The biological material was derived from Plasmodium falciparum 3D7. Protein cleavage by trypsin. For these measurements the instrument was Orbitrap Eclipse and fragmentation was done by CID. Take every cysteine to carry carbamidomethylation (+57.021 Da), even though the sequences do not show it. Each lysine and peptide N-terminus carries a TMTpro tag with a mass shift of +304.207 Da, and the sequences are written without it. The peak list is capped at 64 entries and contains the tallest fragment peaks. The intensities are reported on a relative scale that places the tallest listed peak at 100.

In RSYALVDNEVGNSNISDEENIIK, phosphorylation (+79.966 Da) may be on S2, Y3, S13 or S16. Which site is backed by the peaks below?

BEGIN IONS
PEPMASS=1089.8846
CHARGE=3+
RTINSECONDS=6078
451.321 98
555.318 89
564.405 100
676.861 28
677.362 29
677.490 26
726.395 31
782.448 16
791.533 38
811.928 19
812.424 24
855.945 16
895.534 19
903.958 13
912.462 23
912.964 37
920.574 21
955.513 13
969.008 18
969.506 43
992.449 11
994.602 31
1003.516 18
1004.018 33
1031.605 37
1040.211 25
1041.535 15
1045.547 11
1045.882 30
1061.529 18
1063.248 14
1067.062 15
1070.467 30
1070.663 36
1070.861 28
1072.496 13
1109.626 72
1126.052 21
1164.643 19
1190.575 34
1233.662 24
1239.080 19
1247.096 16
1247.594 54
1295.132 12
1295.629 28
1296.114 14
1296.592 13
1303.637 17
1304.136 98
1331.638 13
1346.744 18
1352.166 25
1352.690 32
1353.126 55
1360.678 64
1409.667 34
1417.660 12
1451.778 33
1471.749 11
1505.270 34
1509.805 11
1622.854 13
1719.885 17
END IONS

The site turns out to be S16: RSYALVDNEVGNSNIS(+79.97)DEENIIK. It is S16, and not S13, that fits b14^2+ at 912.462, b15^2+ at 969.008 and y8 at 1331.638. There is a fit between b7^2+ at 555.318, b7 at 1109.626 and b10 at 1451.778 and S16, and none between b7^2+ at 555.318, b7 at 1109.626 and b10 at 1451.778 and Y3. The ions b7^2+ at 555.318, b7 at 1109.626 and b10 at 1451.778 fit S16 and not S2.

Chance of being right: 0.99
Assignments:
y1 +K	451.321
y2 +I	564.405
y3 +I	677.490
y4 +N	791.533
y5 +E	920.574
y7 +DE	1164.643
y8 +S(+79.97)	1331.638
b4	782.448
b5 +L	895.534
b6 +V	994.602
b7 +D	1109.626
b7^2+	555.318
b9^2+ +NE	676.861
b10 +V	1451.778
b10^2+	726.395
b12 +GN	1622.854
b12^2+	811.928
b14^2+ +SN	912.462
b15^2+ +I	969.008
y6-H2O	1031.605
y8-H3PO4	1233.662
y9-H3PO4	1346.744
b14-NH3^2+	903.958
b16-H3PO4^2+	1003.516
b20-H3PO4^2+	1247.096
b21-H3PO4^2+	1303.637
b9^2+ isotope	677.362
b12^2+ isotope	812.424
b14^2+ isotope	912.964
b16-H3PO4^2+ isotope	1004.018